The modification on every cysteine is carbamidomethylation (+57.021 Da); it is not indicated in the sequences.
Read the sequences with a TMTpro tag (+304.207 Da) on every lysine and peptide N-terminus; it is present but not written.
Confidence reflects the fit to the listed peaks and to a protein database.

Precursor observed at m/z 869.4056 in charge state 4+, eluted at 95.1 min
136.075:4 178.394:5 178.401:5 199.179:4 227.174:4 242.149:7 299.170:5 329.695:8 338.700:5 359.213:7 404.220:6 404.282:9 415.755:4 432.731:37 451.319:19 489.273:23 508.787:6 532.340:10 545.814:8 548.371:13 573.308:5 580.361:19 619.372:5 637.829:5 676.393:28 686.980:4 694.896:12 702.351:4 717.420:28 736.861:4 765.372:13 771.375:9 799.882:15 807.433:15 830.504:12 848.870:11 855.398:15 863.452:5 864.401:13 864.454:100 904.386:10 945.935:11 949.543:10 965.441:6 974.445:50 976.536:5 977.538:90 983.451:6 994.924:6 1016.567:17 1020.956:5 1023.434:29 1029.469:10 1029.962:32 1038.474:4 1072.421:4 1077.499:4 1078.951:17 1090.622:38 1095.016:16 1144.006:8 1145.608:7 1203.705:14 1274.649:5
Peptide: VQSGMGLILQGYES[Phospho]GS[Phospho]EEEGEIHEK (confidence 98%)
PTMs: phosphorylation on S14 and phosphorylation on S16; Formula: C130[13C]14H232N32[15N]4O56P2S; Error: -0.8 ppm; Bonds covered: 18 of 24; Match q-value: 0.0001; Protein match: Serine/threonine-protein kinase PRP4 homolog (PRP4K, Q13523); Position in protein: 129-153; Measured neutral mass: 3473.593 Da
Ions assigned: y1 at 451.319, y2 at 580.361, y3 at 717.420, y3^2 at 359.213, y4 at 830.504, y4^2 at 415.755, y6 at 1016.567, y6^2 at 508.787, y7 at 1145.608, y7^2 at 573.308, y8 at 1274.649, y8^2 at 637.829, y9^2 at 702.351, y15^2 at 1072.421, b1 at 404.282, b2 at 532.340, b3 at 619.372, b4 at 676.393, b5 at 807.433, b6 at 864.454, b7 at 977.538, b8 at 1090.622, b9 at 1203.705, y10-98^2 at 736.861, y11-98^2 at 765.372, y12-98^2 at 848.870, y14-98^2 at 994.924, y15-98^2 at 1023.434, y17-98^2 at 1144.006, a7 at 949.543, int. LI-28 at 199.179, int. LI at 227.174, int. LQ at 242.149, int. LQG at 299.170, imm(Y) at 136.075

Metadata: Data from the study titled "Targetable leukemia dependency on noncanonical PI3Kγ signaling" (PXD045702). The sample comes from Homo sapiens. Protease used: trypsin. Note that the data were acquired on Orbitrap Fusion Lumos with HCD fragmentation.